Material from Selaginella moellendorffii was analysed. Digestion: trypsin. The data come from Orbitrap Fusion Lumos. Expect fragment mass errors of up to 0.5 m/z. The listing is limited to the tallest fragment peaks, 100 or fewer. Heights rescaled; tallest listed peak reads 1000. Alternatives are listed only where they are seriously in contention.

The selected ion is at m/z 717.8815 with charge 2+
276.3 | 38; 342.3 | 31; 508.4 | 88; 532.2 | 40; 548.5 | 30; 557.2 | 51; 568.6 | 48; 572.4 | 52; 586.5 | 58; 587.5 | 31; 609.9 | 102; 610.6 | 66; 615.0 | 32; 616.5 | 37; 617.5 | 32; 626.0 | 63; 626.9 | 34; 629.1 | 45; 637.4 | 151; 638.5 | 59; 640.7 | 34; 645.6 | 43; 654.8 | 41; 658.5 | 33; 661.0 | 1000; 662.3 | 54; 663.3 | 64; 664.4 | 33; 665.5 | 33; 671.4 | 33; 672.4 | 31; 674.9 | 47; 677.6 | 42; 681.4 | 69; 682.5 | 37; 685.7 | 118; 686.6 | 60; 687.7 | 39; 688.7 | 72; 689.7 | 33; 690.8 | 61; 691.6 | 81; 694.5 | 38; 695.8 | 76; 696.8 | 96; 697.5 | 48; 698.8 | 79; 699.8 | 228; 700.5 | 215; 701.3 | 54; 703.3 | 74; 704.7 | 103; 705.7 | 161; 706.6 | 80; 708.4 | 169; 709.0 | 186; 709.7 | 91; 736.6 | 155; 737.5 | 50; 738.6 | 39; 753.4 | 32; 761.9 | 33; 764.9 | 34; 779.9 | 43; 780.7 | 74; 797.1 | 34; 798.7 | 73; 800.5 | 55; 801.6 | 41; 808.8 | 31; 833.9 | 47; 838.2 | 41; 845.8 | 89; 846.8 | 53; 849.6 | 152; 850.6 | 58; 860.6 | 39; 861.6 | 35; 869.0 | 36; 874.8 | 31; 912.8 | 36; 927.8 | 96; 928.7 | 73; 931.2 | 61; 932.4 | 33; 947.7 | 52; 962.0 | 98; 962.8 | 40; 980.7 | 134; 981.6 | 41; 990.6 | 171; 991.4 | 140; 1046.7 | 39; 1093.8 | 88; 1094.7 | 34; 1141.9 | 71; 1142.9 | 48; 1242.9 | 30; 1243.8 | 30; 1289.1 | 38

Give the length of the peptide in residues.
12 residues.

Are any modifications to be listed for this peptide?
Yes, the peptide bears oxidation on M11.

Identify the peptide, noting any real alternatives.
* ELVLMLVEDVM(+15.99)K	0.99

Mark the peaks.
y2-H2O 276.3, b3 342.3, y4 508.4, b5-H2O 568.6, b5 586.5, y5 637.4, y5 13C 638.5, b6 699.8, prec-H2O^2+ 709.0, y6 736.6, y6 13C 737.5, b7-H2O 780.7, b7 798.7, y7 849.6, y7 13C 850.6, b8 927.8, b8 13C 928.7, y8 980.7, y8 13C 981.6, y9 1093.8, y9 13C 1094.7, b10 1141.9, b10 13C 1142.9